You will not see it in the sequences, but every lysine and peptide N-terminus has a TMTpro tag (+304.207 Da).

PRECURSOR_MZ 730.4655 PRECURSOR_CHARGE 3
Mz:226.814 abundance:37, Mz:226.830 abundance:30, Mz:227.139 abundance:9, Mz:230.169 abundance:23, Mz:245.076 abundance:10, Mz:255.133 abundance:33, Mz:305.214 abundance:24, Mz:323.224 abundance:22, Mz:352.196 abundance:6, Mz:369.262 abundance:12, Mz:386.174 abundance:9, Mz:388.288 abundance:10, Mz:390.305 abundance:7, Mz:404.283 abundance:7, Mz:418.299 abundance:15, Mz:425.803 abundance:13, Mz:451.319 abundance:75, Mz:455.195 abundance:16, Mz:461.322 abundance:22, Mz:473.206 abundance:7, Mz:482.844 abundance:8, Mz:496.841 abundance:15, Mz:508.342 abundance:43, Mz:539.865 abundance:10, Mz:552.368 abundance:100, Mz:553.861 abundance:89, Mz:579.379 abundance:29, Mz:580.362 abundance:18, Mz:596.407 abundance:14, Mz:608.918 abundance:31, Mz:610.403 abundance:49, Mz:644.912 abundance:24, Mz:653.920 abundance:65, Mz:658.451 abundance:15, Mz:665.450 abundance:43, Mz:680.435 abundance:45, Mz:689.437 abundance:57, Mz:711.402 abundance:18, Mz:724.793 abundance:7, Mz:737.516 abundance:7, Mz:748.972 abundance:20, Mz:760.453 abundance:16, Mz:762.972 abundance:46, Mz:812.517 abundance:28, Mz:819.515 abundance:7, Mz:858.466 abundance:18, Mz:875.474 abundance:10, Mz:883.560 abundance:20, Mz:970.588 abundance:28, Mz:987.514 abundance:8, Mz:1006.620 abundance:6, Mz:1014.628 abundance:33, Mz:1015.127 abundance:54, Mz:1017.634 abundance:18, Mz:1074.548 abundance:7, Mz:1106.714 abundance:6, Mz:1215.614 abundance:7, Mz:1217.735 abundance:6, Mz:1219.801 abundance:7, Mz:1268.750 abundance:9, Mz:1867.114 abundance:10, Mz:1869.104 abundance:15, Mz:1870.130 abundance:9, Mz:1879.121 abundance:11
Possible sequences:
1) KLAANLSAFITK (firm)
Mods: only the fixed ones; Chemical formula: C83[13C]21H176N18[15N]6O25; Calculated monoisotopic mass: 2188.3765 Da; Precursor mass error: -0.8 ppm; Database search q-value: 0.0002; From protein: VWFA domain-containing protein (Bd0625, Q6MQ58); Residues: 104-115; Observed mass: 2188.375 Da
Explained peaks: 552.37 y2 | 553.86 b5(2+) | 451.32 y1 | 653.92 b7(2+) | 689.44 b8(2+) | 610.40 b6(2+) | 762.97 b9(2+) | 680.44 b8-H2O(2+) | 665.45 y3 | 970.59 y6 | 812.52 y4 | 305.21 tag ion | 644.91 b7-H2O(2+) | 461.32 b3(2+) | 883.56 y5 | 496.84 b4(2+) | 425.80 b2(2+) | 369.26 b1(2+) | 1268.75 y9 | 724.79 prec-NH3(3+) | 737.52 b1 | 1219.80 b6 | 819.52 b10(2+) | 1106.71 b5

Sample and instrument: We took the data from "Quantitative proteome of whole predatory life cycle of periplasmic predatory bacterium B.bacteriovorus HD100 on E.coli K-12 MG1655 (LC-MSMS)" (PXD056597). Biological source: Bdellovibrio bacteriovorus HD100. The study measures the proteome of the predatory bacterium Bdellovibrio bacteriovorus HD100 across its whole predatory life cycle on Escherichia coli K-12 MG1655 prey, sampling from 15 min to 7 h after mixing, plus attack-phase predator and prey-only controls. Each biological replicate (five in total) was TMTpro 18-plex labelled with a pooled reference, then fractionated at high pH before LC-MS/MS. Sample conditions: strain: HD100 and K-12 MG1655; material: cell pellet; genotype: wild type; medium: Ca/HEPES buffer. The digesting enzyme was trypsin. Instrument of acquisition: Orbitrap Fusion Lumos.